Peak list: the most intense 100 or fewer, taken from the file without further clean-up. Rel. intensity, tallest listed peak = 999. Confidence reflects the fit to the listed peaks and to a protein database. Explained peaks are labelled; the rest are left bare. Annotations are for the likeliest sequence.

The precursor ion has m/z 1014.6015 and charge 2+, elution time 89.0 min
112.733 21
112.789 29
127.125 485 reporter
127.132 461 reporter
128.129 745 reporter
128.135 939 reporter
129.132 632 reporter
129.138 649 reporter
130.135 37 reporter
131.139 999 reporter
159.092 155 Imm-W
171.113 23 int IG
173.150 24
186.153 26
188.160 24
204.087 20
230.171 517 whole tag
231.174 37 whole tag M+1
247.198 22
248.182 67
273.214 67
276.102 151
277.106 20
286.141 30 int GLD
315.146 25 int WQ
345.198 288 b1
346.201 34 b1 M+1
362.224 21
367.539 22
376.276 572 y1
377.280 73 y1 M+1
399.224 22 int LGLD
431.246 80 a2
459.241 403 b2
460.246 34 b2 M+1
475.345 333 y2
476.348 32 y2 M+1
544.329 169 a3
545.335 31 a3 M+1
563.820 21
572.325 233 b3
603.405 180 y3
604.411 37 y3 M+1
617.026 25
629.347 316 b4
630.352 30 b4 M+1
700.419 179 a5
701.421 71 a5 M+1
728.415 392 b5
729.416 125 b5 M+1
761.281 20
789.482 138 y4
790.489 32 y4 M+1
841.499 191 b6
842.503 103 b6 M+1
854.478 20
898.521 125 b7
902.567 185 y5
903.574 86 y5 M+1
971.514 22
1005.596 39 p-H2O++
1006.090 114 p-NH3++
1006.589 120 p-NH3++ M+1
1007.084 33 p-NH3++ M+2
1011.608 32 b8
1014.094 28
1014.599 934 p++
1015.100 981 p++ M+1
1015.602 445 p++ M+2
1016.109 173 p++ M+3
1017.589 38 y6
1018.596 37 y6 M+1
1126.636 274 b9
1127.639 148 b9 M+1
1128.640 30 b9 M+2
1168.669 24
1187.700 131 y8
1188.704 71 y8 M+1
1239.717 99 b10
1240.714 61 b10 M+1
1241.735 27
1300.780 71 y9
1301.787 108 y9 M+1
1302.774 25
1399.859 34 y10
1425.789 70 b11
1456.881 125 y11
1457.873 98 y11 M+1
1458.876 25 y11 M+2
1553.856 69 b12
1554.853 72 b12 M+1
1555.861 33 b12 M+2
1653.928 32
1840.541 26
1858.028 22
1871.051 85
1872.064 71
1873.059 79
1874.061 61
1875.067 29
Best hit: (+229.16)-DNIGVLGLDLWQVK(+229.16) - very strong, 99%
Mods: a TMT 6/10/11-plex tag on the N-terminus and a TMT 6/10/11-plex tag on K14
Elemental formula: C88[13C]8H156N20[15N]2O25
Precursor error: +3.1 ppm
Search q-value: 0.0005
Measured neutral mass: 2027.188 Da
Cleavage: one end was not made by the enzyme
Residues whose order the peaks leave open: none

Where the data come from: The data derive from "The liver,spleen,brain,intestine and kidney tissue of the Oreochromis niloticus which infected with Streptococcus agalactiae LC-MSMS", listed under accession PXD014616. The biological material was derived from Oreochromis niloticus niloticus. Nile tilapia were infected with a virulent Streptococcus agalactiae strain (HN016) or its attenuated passage-derived strain (YM001), alongside uninfected controls, to study how the pathogen causes acute meningitis. Host tissues were analysed by TMT-labelled quantitative proteomics with high-pH peptide fractionation. Sample conditions: fraction: 5. Proteolysis was carried out with trypsin. The fragmentation method was HCD, and the measurements were made on Q Exactive.